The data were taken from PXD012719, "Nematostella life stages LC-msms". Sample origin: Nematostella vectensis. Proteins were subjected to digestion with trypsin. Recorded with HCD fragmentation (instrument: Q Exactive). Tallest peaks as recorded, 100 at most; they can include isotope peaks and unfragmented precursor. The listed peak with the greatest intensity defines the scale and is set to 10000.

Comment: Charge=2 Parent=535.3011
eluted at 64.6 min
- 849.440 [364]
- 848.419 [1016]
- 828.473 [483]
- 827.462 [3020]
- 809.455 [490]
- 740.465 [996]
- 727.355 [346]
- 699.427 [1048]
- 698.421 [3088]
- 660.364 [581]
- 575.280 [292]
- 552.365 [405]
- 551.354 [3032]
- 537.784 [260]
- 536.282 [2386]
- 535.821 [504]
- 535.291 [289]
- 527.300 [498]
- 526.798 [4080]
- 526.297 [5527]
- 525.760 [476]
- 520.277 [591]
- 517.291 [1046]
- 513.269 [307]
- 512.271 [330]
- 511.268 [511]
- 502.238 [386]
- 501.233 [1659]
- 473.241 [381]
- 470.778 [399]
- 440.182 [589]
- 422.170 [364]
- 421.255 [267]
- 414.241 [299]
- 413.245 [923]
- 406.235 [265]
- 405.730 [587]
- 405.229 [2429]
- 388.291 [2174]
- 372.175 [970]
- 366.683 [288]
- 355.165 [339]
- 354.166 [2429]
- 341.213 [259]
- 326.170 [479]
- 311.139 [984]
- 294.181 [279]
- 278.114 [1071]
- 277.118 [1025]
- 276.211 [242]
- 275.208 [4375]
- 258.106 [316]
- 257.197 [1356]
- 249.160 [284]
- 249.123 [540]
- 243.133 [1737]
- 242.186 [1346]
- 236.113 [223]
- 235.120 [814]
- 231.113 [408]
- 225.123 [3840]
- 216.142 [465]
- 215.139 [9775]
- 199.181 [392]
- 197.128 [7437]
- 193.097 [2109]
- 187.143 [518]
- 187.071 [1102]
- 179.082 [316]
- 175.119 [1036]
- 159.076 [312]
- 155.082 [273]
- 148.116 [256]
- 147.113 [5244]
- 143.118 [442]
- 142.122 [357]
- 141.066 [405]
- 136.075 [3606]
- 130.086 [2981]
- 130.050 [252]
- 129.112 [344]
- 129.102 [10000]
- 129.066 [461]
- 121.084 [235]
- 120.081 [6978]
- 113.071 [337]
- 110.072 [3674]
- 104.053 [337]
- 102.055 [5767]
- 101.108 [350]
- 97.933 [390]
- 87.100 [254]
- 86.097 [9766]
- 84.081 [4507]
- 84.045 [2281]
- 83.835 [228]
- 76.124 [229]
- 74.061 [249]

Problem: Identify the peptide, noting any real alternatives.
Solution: ELEFYIKK
Match confidence: 0.99

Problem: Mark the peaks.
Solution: 84.045 -> E-H2O immonium; 84.081 -> K-NH3 immonium; 86.097 -> L/I immonium; 87.100 -> L/I immonium isotope; 101.108 -> K immonium; 102.055 -> a1+; 120.081 -> F immonium; 121.084 -> F immonium isotope; 129.102 -> y1-H2O+; 130.086 -> y1-NH3+; 136.075 -> Y immonium; 147.113 -> y1+; 148.116 -> y1+ isotope; 215.139 -> a2+; 216.142 -> a2+ isotope; 225.123 -> b2-H2O+; 242.186 -> internal IK; 243.133 -> b2+; 249.123 -> internal EF-CO; 257.197 -> y2-H2O+; 275.208 -> y2+; 276.211 -> y2+ isotope; 277.118 -> internal EF; 311.139 -> internal FY; 354.166 -> b3-H2O+; 372.175 -> b3+; 388.291 -> y3+; 405.229 -> y6-H2O++; 405.730 -> y6-H2O++ isotope; 406.235 -> y6-H2O++ 2nd isotope; 414.241 -> y6++; 422.170 -> internal EFY-H2O; 440.182 -> internal EFY; 470.778 -> y7++; 501.233 -> b4-H2O+; 502.238 -> b4-H2O+ isotope; 526.297 -> parent-H2O++; 526.798 -> parent-H2O++ isotope; 527.300 -> parent-H2O++ 2nd isotope; 551.354 -> y4+; 698.421 -> y5+; 699.427 -> y5+ isotope; 809.455 -> y6-H2O+; 827.462 -> y6+

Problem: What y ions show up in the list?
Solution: y1, y2, y3, y4, y5, y6 and y7.